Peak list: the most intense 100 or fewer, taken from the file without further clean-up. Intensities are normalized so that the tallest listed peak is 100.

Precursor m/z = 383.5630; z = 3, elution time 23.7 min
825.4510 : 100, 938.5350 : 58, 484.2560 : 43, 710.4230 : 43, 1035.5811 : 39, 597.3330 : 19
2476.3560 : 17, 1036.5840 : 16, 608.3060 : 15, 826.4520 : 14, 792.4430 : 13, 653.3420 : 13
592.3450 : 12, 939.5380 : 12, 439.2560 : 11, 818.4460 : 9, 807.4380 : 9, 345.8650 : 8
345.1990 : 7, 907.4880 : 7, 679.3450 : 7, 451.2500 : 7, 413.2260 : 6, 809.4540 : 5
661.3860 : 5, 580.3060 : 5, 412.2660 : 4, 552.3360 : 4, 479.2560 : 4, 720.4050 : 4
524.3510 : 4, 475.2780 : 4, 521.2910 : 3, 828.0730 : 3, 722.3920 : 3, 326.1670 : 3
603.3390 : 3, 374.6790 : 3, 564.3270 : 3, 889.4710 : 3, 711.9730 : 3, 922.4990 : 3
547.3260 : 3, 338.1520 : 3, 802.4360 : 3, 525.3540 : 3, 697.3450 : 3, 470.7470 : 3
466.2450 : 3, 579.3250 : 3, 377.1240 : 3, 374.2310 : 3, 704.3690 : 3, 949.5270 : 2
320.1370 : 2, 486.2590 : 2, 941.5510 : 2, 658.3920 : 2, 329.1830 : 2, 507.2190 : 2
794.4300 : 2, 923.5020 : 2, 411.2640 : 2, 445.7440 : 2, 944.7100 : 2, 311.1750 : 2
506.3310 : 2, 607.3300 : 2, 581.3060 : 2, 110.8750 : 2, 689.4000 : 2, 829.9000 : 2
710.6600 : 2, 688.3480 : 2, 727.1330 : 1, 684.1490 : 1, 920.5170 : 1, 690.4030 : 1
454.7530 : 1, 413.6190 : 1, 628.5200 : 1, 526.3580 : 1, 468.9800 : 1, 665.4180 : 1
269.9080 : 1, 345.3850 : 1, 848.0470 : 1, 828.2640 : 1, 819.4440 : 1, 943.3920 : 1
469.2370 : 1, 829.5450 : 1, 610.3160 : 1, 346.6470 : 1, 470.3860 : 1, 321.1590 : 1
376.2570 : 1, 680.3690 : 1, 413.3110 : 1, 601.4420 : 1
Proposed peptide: IPIDLIHEAK
Conf.: high, 99%
Runners-up: none
Modified residues: none
Precursor error: +6.1 ppm
Share of listed intensity explained: 61%
Backbone bonds with an ion: 6 of 9
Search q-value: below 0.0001
Explained peaks: {"484.2560": "y4+", "597.3330": "y5+", "710.4230": "y6+", "825.4510": "y7+", "413.2260": "y7++", "938.5350": "y8+", "1035.5811": "y9+", "345.8650": "y9+++", "439.2560": "b4+", "552.3360": "b5+", "665.4180": "b6+", "329.1830": "y3-H2O+", "466.2450": "y4-H2O+", "579.3250": "y5-H2O+", "580.3060": "y5-NH3+", "807.4380": "y7-H2O+", "920.5170": "y8-H2O+", "689.4000": "internal-PIDLIH", "581.3060": "y5-NH3+ isotope", "690.4030": "internal-PIDLIH isotope", "826.4520": "y7+ isotope", "939.5380": "y8+ isotope", "1036.5840": "y9+ isotope"}

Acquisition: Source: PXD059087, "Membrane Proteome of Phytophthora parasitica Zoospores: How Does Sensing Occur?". Sample species: Phytophthora nicotianae. Recorded for this sample: material: zoospore flagella membrane fraction; time: zoospore stage; medium: V8 liquid medium, then 2% water agar for 7 days, zoospores released in water; extract: membrane-enriched (Mem-PER), SDS-PAGE gel band in-gel tryptic digest. Digestion was done with trypsin. Data were collected on timsTOF Pro.